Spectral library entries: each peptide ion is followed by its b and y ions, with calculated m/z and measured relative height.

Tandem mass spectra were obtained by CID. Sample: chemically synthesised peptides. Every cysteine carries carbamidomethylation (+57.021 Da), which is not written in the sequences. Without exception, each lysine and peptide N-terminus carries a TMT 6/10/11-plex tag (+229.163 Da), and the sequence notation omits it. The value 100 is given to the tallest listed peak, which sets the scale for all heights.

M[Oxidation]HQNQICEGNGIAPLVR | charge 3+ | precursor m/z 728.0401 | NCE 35
274.187 -- 2 "y2"
321.665 -- 2 "b3^2"
377.206 -- 11 "b1"
378.687 -- 15 "b4^2"
387.271 -- 13 "y3"
420.259 -- 4 "y8^2"
442.716 -- 100 "b5^2"
484.324 -- 65 "y4"
499.258 -- 43 "b6^2"
513.291 -- 4 "y10^2"
514.265 -- 22 "b2"
555.361 -- 78 "y5"
579.273 -- 43 "b7^2"
593.306 -- 20 "y11^2"
642.323 -- 24 "b3"
643.795 -- 54 "b8^2"
649.848 -- 24 "y12^2"
668.445 -- 37 "y6"
672.305 -- 37 "b9^2"
713.877 -- 26 "y13^2"
756.366 -- 13 "b4"
757.838 -- 76 "b11^2"
770.899 -- 9 "y14^2"
814.380 -- 72 "b12^2"
834.928 -- 4 "y15^2"
839.510 -- 26 "y8"
849.898 -- 76 "b13^2"
884.425 -- 15 "b5"
896.531 -- 52 "y9"
898.424 -- 13 "b14^2"
903.457 -- 7 "y16^2"
954.967 -- 4 "b15^2"
997.509 -- 24 "b6"
1004.501 -- 24 "b16^2"
1025.574 -- 30 "y10"
1157.539 -- 2 "b7"
1185.604 -- 39 "y11"
1298.688 -- 20 "y12"

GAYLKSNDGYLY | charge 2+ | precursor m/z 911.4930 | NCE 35
358.229 -- 2 "b2"
521.292 -- 5 "b3"
539.837 -- 2 "b6^2"
596.858 -- 5 "b7^2"
634.376 -- 4 "b4"
654.372 -- 100 "b8^2"
682.882 -- 16 "b9^2"
764.414 -- 60 "b10^2"
820.956 -- 44 "b11^2"
991.634 -- 4 "b5"
1078.666 -- 3 "b6"
1188.610 -- 4 "y8"
1301.694 -- 3 "y9"
1307.736 -- 1 "b8"
1464.757 -- 2 "y10"

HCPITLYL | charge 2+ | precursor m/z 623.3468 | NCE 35
295.165 -- 75 "y2"
408.249 -- 26 "y3"
419.726 -- 2 "b5^2"
476.268 -- 14 "b6^2"
509.297 -- 30 "y4"
527.260 -- 1 "b2"
557.799 -- 3 "b7^2"
719.434 -- 3 "y6"
737.397 -- 65 "b4"
838.444 -- 88 "b5"
879.464 -- 1 "y7"
951.528 -- 100 "b6"

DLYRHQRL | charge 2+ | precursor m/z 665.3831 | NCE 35
345.197 -- 10 "b1"
416.262 -- 2 "y3"
436.746 -- 14 "y6^2"
458.281 -- 3 "b2"
493.288 -- 81 "y7^2"
521.785 -- 3 "b6^2"
553.320 -- 11 "y4"
599.836 -- 100 "b7^2"
621.345 -- 8 "b3"
777.446 -- 5 "b4"
872.485 -- 3 "y6"
985.569 -- 9 "y7"
1042.563 -- 3 "b6"

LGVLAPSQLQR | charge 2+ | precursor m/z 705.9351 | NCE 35
303.178 -- 2 "y2"
316.180 -- 1 "y5^2"
343.254 -- 25 "b1"
400.276 -- 41 "b2"
416.262 -- 2 "y3"
499.344 -- 67 "b3"
544.320 -- 2 "y4"
612.428 -- 74 "b4"
631.352 -- 3 "y5"
683.465 -- 100 "b5"
728.405 -- 72 "y6"
780.518 -- 2 "b6"
799.442 -- 59 "y7"
867.550 -- 6 "b7"
912.526 -- 73 "y8"
995.609 -- 15 "b8"
1011.595 -- 12 "y9"
1068.616 -- 69 "y10"
1108.693 -- 11 "b9"
1236.751 -- 12 "b10"

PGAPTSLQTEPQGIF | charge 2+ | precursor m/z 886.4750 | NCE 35
455.282 -- 8 "b3"
561.303 -- 59 "y5"
653.382 -- 5 "b5"
690.346 -- 5 "y6"
740.414 -- 3 "b6"
791.393 -- 10 "y7"
853.498 -- 13 "b7"
919.452 -- 5 "y8"
981.557 -- 13 "b8"
1082.604 -- 8 "b9"
1211.647 -- 100 "b10"
1317.668 -- 3 "y12"